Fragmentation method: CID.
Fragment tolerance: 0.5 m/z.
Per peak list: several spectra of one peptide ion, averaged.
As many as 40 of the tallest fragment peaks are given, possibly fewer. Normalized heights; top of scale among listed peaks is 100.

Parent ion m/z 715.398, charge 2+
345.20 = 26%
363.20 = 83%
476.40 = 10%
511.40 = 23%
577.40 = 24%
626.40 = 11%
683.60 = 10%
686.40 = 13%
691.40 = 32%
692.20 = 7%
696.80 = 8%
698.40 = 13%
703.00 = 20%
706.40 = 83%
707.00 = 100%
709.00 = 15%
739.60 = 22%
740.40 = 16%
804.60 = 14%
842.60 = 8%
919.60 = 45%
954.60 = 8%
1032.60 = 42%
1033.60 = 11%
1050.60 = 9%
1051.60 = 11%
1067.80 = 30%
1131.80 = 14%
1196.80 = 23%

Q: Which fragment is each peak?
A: y3 at 363.20, y4 at 476.40, y5 at 577.40, y6 at 691.40, y7 at 804.60, y8 at 919.60, y9 at 1032.60, y10 at 1131.80, b6 at 511.40, b7 at 626.40, b8 at 739.60, b10 at 954.60, b11 at 1067.80, b12 at 1196.80, y3-H2O at 345.20, parent-H2O^2+ at 706.40, y9 13C at 1033.60

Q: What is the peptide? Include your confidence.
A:
* GAAVVLDINTLESK	firm

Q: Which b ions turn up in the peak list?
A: b6, b7, b8, b10, b11 and b12.